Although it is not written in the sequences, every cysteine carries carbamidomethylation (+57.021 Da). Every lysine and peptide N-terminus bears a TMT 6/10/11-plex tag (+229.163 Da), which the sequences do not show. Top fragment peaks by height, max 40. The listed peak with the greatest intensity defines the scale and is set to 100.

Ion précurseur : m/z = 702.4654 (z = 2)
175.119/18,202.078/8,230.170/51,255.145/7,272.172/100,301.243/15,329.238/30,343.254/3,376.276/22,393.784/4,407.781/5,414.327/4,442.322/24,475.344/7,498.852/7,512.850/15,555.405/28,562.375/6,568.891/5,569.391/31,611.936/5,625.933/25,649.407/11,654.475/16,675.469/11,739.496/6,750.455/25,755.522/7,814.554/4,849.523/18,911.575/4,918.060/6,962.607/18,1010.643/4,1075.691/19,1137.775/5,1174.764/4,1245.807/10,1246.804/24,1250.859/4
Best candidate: VILVTSSVK [secure]
Elemental formula: C59[13C]8H120N12[15N]2O17; Mass error: -0.2 ppm; Matched intensity: 50%; Precursor neutral mass: 1402.916 Da; Residues whose order the peaks leave open: none
What each peak is:
175.119/18 [?],202.078/8 [?],230.170/51 [intact tag],255.145/7 [?],272.172/100 [?],301.243/15 [a1],329.238/30 [b1],343.254/3 [?],376.276/22 [y1],393.784/4 [?],407.781/5 [?],414.327/4 [a2],442.322/24 [b2],475.344/7 [y2],498.852/7 [?],512.850/15 [?],555.405/28 [b3],562.375/6 [y3],568.891/5 [?],569.391/31 [?],611.936/5 [?],625.933/25 [?],649.407/11 [y4],654.475/16 [b4],675.469/11 [?],739.496/6 [?],750.455/25 [y5],755.522/7 [b5],814.554/4 [?],849.523/18 [y6],911.575/4 [b7-H2O],918.060/6 [?],962.607/18 [y7],1010.643/4 [b8-H2O],1075.691/19 [y8],1137.775/5 [?],1174.764/4 [?],1245.807/10 [?],1246.804/24 [?],1250.859/4 [?]

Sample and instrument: Organism of origin: Chryseobacterium sp. P567. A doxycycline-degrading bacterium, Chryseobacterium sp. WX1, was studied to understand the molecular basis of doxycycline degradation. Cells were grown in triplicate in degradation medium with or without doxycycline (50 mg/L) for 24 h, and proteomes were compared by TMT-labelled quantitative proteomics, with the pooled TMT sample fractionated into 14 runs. Conditions of this sample: strain: WX1; material: cells; time: 24 h; medium: doxycycline degradation medium. Protein cleavage by trypsin. The peptide ions were fragmented by HCD; the mass spectrometer was Orbitrap Exploris 480.